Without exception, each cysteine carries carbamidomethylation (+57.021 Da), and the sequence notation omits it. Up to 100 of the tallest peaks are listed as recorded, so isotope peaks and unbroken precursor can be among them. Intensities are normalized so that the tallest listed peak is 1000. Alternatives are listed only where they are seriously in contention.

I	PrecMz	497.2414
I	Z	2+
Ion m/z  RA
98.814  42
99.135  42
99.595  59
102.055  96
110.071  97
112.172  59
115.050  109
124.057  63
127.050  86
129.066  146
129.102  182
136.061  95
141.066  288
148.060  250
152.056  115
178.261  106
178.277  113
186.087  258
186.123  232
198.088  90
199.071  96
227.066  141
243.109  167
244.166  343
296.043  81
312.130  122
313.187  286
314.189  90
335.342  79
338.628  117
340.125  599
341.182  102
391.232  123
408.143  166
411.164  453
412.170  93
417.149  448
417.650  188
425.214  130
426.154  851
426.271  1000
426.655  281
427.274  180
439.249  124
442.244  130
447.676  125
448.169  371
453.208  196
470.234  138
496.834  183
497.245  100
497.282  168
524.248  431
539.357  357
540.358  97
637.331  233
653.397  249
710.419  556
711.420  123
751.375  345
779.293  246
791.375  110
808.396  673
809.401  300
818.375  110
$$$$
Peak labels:
426.271,y4-H3PO4
808.396,y7
340.125,b5-NH3
710.419,y7-H3PO4
411.164,y3
524.248,y4
539.357,y5-H3PO4
751.375,y6
244.166,y2
809.401,y7 isotope
313.187,y3-H3PO4
186.087,b3
653.397,y6-H3PO4
637.331,y5
453.208,b6-NH3
129.102,y1-H2O
427.274,y4-H3PO4 isotope
243.109,b4
129.066,int GA
470.234,b6
442.244,a6
711.420,y7-H3PO4 isotope
391.232,y8-H3PO4 2+
791.375,y7-NH3
115.050,b2
497.245,p 2+
540.358,y5-H3PO4 isotope
412.170,y3 isotope
314.189,y3-H3PO4 isotope
Candidates:
1. GGAGNIIS[+79.9663]PK, probability 99%
Mods: phosphorylation on S8
Chemical formula: C39H69N12O16P
Monoisotopic mass: 992.4692 Da
Mass error: -1.0 ppm
Matched intensity: 57%
Bond coverage: 7 of 9
Neutral mass: 992.468 Da

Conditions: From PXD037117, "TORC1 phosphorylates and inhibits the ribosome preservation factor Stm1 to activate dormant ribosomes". The study's record names Saccharomyces cerevisiae and Homo sapiens. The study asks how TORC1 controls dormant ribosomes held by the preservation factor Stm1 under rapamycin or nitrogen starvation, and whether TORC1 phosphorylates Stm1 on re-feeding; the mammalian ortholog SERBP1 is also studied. Recorded for this sample: extract: phosphopeptides (Fe(III)-IMAC enrichment). Data acquired on Orbitrap Fusion Lumos.